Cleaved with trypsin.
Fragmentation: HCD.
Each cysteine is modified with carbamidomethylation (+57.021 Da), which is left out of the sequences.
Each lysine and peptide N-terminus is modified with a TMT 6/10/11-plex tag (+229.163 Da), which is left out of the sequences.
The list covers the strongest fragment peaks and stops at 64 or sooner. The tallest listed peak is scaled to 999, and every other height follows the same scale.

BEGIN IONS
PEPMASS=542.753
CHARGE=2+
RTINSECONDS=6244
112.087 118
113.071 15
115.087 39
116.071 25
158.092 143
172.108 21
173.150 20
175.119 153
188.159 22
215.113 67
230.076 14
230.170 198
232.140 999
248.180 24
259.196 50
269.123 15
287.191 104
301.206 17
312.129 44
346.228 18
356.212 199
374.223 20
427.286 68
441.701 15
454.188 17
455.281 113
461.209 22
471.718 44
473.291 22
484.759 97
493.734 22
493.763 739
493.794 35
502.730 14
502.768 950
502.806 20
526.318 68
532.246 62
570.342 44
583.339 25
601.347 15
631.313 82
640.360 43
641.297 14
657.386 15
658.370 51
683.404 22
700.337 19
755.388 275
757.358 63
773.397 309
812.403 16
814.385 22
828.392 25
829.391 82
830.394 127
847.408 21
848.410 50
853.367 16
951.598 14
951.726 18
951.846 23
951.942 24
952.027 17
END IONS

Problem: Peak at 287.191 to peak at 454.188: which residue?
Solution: The gap is 166.997, which matches serine (S) with phosphorylation, residue mass 166.998.

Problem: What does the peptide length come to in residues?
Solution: 9 amino acid residues.

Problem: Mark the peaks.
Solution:
y1: 175.119
y2: 232.140
y5: 461.209
y6: 532.246
y7: 631.313
b1: 287.191
b2: 454.188
b7: 853.367
y1-NH3: 158.092
y2-NH3: 215.113
y8-H3PO4: 700.337
b2-H3PO4: 356.212
b3-H3PO4: 455.281
b4-H3PO4: 526.318
b5-H3PO4: 583.339
b6-H3PO4: 640.360
b7-H3PO4: 755.388
b8-H3PO4: 812.403
a1: 259.196
p-H3PO4^2: 493.763
internal-GGD: 230.076
imm. R-NH3: 112.087
tag ion: 230.170

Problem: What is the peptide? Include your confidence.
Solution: GS[Phospho]VAGGDGR
Confidence: very high

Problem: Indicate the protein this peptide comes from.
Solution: Uncharacterized protein (CHLRE_17g731001v5, A0A2K3CR03), residues 1116 to 1124.